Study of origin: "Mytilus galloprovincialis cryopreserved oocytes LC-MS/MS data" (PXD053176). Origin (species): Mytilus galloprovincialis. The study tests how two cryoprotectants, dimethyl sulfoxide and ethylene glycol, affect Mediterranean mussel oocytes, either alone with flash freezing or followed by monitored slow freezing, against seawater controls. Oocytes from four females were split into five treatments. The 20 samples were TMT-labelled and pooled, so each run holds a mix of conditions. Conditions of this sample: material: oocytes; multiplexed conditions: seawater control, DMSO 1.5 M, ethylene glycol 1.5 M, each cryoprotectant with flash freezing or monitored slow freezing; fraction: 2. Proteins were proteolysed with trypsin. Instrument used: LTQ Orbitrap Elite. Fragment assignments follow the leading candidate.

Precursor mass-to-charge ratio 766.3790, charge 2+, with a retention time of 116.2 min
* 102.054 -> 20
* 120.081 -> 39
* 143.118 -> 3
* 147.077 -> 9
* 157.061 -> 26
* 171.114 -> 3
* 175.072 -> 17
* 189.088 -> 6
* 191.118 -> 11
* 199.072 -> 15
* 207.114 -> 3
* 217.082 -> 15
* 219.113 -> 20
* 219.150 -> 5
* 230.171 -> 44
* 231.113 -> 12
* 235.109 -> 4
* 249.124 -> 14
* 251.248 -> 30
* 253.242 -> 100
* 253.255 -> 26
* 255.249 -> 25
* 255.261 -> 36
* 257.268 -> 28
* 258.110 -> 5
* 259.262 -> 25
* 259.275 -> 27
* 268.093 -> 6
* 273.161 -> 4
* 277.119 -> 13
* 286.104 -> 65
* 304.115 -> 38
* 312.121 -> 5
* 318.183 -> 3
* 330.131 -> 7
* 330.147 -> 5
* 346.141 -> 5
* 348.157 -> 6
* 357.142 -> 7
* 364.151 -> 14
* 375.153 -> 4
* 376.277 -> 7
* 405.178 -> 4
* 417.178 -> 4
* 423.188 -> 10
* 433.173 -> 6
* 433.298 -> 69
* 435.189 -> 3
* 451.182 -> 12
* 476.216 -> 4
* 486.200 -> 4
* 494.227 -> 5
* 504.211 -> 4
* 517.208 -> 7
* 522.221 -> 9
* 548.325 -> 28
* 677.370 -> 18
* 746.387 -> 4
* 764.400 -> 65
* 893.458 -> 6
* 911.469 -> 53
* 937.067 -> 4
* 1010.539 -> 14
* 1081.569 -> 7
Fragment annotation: 376.28 y1 +K[+229.1629], 433.30 y2 +G, 548.33 y3 +D, 677.37 y4 +E, 764.40 y5 +S, 911.47 y6 +F, 1010.54 y7 +V, 1081.57 y8 +A, 175.07 b2 +SS, 304.12 b3 +E, 451.18 b4 +F, 522.22 b5 +A, 746.39 y5-H2O, 893.46 y6-H2O, 157.06 b2-H2O, 286.10 b3-H2O, 433.17 b4-H2O, 504.21 b5-H2O, 147.08 a2, 423.19 a4, 494.23 a5, 143.12 internal-AV-CO, 171.11 internal-AV, 189.09 internal-SE-CO, 191.12 internal-FA-CO, 199.07 internal-SE-H2O, 207.11 internal-FS-CO, 217.08 internal-SE, 219.11 internal-FA, 235.11 internal-FS, 249.12 internal-EF-CO, 277.12 internal-EF, 318.18 internal-FAV, 330.15 internal-EFA-H2O, 346.14 internal-SEF-H2O, 348.16 internal-EFA, 364.15 internal-SEF, 435.19 internal-SEFA, 102.05 Imm-E, 120.08 Imm-F, 230.17 intact tag
Possible identities:
  SSEFAVFSEDGK[+229.1629] (99%)
Modified residues: a TMT 6/10/11-plex tag on K12 | Molecular formula: C65[13C]4H103N14[15N]O24 | Calculated mass: 1530.7405 Da | Precursor error: +1.9 ppm | Bond coverage: 10 of 11 | Residues the ladder does not order: none